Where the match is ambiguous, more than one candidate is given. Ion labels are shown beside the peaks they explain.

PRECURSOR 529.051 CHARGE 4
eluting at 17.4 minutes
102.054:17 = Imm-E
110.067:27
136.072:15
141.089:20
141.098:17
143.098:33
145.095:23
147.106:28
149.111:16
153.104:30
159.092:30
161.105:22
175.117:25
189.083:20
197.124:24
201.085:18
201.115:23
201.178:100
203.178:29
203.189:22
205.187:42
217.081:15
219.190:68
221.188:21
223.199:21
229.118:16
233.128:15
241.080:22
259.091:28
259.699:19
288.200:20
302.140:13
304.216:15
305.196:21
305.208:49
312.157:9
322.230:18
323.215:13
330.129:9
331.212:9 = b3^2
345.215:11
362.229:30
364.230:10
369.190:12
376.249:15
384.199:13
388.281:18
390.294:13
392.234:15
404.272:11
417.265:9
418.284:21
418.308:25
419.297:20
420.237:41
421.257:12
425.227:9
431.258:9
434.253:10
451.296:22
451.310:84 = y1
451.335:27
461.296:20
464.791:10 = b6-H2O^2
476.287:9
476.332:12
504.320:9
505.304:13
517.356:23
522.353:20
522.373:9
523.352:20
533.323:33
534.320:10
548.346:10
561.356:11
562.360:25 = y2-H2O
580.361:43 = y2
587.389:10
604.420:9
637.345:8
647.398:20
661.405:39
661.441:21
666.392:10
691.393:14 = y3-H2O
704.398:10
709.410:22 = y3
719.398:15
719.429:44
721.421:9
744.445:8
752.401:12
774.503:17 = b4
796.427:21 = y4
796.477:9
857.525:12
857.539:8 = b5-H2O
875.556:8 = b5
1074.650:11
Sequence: K[iTRAQ8plex]LDLTAEELSEEK[iTRAQ8plex]
Conf.: 0.75
Other candidates: [iTRAQ8plex]-KLDLTAEELSEEK[iTRAQ8plex] [0.15]
Localization is not certain.

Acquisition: This sample is of Arachis hypogaea origin. Digested with trypsin. The instrument was TripleTOF 5600.